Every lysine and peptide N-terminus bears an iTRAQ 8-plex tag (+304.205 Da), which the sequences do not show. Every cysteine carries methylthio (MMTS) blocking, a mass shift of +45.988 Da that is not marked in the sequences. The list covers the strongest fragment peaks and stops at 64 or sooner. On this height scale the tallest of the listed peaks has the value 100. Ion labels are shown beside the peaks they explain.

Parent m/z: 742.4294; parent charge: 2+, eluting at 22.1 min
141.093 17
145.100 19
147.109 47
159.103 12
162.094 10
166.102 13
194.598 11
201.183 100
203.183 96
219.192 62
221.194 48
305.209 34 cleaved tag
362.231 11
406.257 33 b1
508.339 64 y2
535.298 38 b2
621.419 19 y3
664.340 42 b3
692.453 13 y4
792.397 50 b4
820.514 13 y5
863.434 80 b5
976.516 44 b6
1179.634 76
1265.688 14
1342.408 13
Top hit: TEEQAIGK (0.99)
Mods: only the fixed ones | Calculated monoisotopic mass: 1482.8503 Da | Precursor error: -4.1 ppm | Protein match: Uncharacterized protein (T4D_13647, A0A0V1G470) | Location: 224-231 | Measured neutral mass: 1482.844 Da

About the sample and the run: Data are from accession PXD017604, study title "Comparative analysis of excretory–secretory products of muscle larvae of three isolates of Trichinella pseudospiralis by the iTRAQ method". Source organism: Trichinella pseudospiralis. Experimental condition: material: excretory-secretory products of muscle larvae; time: muscle larva stage; isolates mixed: USA, Australia, Russia (2 channels each). Proteins were cut into peptides with trypsin. Instrument of acquisition: Q Exactive.